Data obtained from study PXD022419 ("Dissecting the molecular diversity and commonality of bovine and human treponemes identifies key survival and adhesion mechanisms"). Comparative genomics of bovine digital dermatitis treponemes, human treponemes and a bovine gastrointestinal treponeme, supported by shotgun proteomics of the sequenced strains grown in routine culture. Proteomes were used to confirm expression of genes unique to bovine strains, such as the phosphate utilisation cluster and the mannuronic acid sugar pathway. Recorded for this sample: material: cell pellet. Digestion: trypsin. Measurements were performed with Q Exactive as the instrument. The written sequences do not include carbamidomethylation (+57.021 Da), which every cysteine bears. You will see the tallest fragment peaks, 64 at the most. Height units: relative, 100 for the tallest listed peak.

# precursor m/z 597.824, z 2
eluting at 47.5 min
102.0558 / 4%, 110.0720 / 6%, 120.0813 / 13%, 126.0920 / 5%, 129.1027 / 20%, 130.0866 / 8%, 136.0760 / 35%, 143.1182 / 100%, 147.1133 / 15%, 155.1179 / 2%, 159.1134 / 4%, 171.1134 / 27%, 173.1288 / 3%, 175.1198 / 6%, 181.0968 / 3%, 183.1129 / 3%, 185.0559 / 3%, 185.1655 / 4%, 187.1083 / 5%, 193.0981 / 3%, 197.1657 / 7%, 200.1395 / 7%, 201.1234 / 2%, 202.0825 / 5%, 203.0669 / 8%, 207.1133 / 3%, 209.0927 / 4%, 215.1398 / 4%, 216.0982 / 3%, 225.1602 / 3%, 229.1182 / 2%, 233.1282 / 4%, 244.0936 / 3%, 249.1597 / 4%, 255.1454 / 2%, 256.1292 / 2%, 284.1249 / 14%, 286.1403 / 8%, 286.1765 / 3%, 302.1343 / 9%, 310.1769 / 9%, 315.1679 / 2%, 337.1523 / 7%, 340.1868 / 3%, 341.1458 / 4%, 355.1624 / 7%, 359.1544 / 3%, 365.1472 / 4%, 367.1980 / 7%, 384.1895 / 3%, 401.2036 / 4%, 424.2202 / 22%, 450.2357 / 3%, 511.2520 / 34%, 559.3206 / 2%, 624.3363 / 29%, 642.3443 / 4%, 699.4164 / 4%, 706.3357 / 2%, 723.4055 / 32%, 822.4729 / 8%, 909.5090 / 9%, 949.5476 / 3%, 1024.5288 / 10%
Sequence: GIDSVVLSGGYK (prob. 0.99)
Mods: none
Elemental formula: C53H87N13O18
Matched intensity: 78%
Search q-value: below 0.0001
Protein: Pyridine nucleotide-disulfide oxidoreductase (FUT82_17000, A0A0B7GSM5)
Protein positions: 522-533
Order not fixed by the main ion series: G1-I2
Peaks accounted for: 129.1027 y1-H2O, 130.0866 y1-NH3, 136.0760 imm(Y), 143.1182 a2, 147.1133 y1, 159.1134 SV-CO internal, 171.1134 b2, 173.1288 LS-CO internal, 183.1129 LS-H2O internal, 185.0559 DS-H2O internal, 187.1083 SV internal, 201.1234 LS internal, 202.0825 SGG internal, 203.0669 DS internal, 229.1182 ID internal, 284.1249 DSV-H2O internal, 286.1403 b3, 286.1765 SVV internal, 302.1343 DSV internal, 310.1769 y2, 315.1679 LSGG internal, 355.1624 b4-H2O, 365.1472 SGGY internal, 367.1980 y3, 401.2036 DSVV internal, 424.2202 y4, 511.2520 y5, 624.3363 y6, 723.4055 y7, 822.4729 y8, 909.5090 y9, 1024.5288 y10